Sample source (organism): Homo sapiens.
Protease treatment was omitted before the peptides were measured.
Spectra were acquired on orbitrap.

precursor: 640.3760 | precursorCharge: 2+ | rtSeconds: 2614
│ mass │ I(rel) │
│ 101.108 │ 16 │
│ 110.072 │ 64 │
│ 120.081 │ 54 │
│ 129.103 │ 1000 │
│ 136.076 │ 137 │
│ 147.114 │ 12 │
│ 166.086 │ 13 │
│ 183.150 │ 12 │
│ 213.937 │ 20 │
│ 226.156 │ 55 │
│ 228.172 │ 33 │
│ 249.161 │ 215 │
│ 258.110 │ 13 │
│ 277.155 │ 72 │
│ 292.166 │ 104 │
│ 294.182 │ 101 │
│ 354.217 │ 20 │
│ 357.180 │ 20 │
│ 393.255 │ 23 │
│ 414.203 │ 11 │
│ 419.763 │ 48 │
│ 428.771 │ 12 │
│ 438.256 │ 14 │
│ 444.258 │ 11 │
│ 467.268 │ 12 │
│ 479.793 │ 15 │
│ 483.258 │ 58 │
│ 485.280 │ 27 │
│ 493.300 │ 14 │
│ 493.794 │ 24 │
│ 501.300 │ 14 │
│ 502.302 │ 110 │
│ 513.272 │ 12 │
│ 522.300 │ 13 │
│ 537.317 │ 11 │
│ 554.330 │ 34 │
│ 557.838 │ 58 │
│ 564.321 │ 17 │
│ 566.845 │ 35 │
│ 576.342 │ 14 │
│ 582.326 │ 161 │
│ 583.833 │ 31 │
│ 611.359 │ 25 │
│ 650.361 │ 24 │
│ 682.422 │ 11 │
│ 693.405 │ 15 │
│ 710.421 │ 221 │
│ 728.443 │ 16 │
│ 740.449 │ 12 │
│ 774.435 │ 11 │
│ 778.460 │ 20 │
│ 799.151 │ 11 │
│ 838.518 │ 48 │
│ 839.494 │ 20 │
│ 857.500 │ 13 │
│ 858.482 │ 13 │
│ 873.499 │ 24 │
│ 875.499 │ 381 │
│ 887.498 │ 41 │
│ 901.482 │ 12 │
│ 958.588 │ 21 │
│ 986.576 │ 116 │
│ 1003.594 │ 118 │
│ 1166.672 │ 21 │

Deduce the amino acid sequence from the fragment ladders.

Precursor: m/z 640.3760; charge: 2+; neutral mass: 1278.737 Da.

The y-ion series, read from the C-terminus, with a start of 19.018 (water plus a proton):
y1 166.086: +147.068 = F
y2 294.182: +128.096 = K
y3 393.255: +99.073 = V
y4 522.300: +129.045 = E
y5 650.361: +128.061 = Q
y6 778.460: +128.099 = K
y7 875.499: +97.039 = P
y8 1003.594: +128.095 = K
y9 1166.672: +163.078 = Y
Mass difference, last y ion to MH+: 113.07 = L/I

From the N-terminus, the b series, with one proton (1.007) as its origin:
b2 277.155: +276.148 = possibly L/I + Y (order not shown)
b4 502.302: +225.147 = possibly K + P (order not shown)
b ion 887.498: +385.196 = unidentified residues
b ion 986.576: +99.078 = V
Last b ion to whole peptide (MH+, less water): 275.16 = possibly F + K (order not shown)

LYKPKQEVKF is the matched peptide, and its calculated mass is 1278.734 Da. Note that the steps do not separate L from I.

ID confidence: 99%
Labelled peaks:
- 166.086: y1 +F
- 294.182: y2 +K
- 393.255: y3 +V
- 522.300: y4 +E
- 650.361: y5 +Q
- 778.460: y6 +K
- 875.499: y7 +P
- 438.256: y7^2
- 1003.594: y8 +K
- 1166.672: y9 +Y
- 583.833: y9^2
- 277.155: b2 +LY
- 502.302: b4 +KP
- 887.498: b7 +KQE
- 444.258: b7^2
- 986.576: b8 +V
- 493.794: b8^2
- 557.838: b9^2 +K
- 857.500: y7-H2O
- 858.482: y7-NH3
- 493.300: y8-H2O^2
- 485.280: b4-NH3
- 740.449: b6-H2O
- 249.161: a2
- 226.156: int(KP)
- 228.172: int(VK)
- 258.110: int(QE)
- 292.166: int(YK)
- 354.217: int(PKQ)
- 357.180: int(QEV)
- 483.258: int(PKQE)
- 582.326: int(PKQEV)
- 710.421: int(PKQEVK)
- 101.108: imm(K)
- 120.081: imm(F)
- 136.076: imm(Y)